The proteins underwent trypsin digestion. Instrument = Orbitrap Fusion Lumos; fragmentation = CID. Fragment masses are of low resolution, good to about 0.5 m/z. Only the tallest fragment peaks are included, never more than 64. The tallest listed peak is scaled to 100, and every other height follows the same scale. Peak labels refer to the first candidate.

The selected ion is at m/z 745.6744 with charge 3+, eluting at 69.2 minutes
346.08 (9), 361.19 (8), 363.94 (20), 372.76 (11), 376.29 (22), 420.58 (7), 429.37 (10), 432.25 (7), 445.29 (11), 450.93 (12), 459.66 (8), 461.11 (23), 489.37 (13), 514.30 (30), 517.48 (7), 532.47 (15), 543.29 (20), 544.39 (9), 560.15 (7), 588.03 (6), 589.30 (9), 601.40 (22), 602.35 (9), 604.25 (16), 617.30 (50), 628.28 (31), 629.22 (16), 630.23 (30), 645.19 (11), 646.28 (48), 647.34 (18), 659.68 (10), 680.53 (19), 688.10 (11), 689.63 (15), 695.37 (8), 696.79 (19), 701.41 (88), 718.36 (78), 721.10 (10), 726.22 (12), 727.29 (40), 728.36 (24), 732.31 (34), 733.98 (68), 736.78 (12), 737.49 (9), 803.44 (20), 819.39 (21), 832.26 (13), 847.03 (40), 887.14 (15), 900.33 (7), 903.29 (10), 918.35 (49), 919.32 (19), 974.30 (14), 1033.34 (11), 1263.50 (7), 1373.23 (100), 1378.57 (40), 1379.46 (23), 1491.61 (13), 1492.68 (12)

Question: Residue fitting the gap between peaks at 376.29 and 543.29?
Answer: The distance between the peaks is 167.00, which fits the residue mass of serine (S) with phosphorylation, 167.00.

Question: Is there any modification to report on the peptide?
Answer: Yes. Reportable: a TMT 6/10/11-plex tag on the N-terminus, phosphorylation on S14 and a TMT 6/10/11-plex tag on K15.

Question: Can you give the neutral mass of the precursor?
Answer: Mass (neutral) 2234.001 Da, computed as (m/z − 1.00728) × 3.

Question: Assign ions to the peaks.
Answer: {"376.29": "y1 +K(+229.16)", "543.29": "y2 +S(+79.97)", "630.23": "y3 +S", "372.76": "y4++ +N", "429.37": "y5++ +I", "601.40": "b3 +(+229.16)-EIE", "732.31": "b4 +M", "819.39": "b5 +S", "918.35": "b6 +V", "459.66": "b6++", "1033.34": "b7 +D", "517.48": "b7++", "1263.50": "b9 +DD", "1378.57": "b10 +D", "1491.61": "b11 +I", "803.44": "b12++ +N", "847.03": "b13++ +S", "445.29": "y2-H3PO4", "646.28": "y4-H3PO4", "727.29": "y4-NH3", "900.33": "b6-H2O", "737.49": "b11-H2O++", "659.68": "y9++ or y10-H3PO4++", "602.35": "b3 iso1", "647.34": "y4-H3PO4 iso1", "728.36": "y4-NH3 iso1", "919.32": "b6 iso1", "1379.46": "b10 iso1", "1492.68": "b11 iso1"}

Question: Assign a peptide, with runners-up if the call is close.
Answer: (+229.16)-EIEMSVDDDDINSS(+79.97)K(+229.16)
Match probability: 0.98

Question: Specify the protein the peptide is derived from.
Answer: Anillin (ANLN, Q9NQW6), residues 549 to 563.

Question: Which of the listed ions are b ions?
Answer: b3, b4, b5, b6, b7, b9, b10, b11, b12 and b13.

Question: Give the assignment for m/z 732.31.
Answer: m/z 732.31, ion b4, the first 4 residues (EIEM), charge 1+.